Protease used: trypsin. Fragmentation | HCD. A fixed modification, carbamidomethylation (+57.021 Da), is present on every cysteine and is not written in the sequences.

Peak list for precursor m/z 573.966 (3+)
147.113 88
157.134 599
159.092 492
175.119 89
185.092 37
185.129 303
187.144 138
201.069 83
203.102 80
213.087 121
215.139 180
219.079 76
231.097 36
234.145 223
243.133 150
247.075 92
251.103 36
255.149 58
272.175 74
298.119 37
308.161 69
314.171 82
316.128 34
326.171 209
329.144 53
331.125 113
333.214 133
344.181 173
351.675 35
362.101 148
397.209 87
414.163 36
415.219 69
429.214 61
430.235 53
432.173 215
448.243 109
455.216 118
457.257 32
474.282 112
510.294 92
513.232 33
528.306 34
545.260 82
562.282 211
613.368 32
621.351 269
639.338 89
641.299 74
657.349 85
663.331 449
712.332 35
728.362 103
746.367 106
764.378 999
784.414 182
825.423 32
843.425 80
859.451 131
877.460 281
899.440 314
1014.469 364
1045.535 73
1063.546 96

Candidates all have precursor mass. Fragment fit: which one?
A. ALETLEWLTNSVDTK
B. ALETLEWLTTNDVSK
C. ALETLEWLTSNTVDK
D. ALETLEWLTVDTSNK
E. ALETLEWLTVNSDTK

B: ALETLEWLTTNDVSK. Matched b and y fragment ions: 11 for A, 15 for B, 11 for C, 11 for D and 11 for E.

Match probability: 99%
Peak identities: 764.378 y7 | 157.134 a2 | 159.092 Imm-W | 663.331 y6 | 185.129 b2 | 877.460 y8 | 234.145 y2 | 432.173 int TTND | 562.282 y5 | 326.171 int LET-H2O | 215.139 int TL | 344.181 int LET | 243.133 int LE | 187.144 int TL-CO | 333.214 y3 | 859.451 y8-H2O | 213.087 int ET-H2O | 331.125 int TND | 448.243 y4 | 746.367 y7-H2O | 1063.546 y9 | 510.294 b5-H2O | 639.338 b6-H2O | 147.113 y1 | 397.209 b4-H2O | 657.349 b6 | 314.171 b3 | 545.260 y5-NH3 | 843.425 b7 | 203.102 int TT | 1045.535 y9-H2O | 415.219 b4 | 429.214 int LEW | 329.144 int NDV | 430.235 y4-H2O | 185.092 int TT-H2O | 298.119 int EW-H2O | 231.097 int ET | 316.128 int EW | 528.306 b5 | 825.423 b7-H2O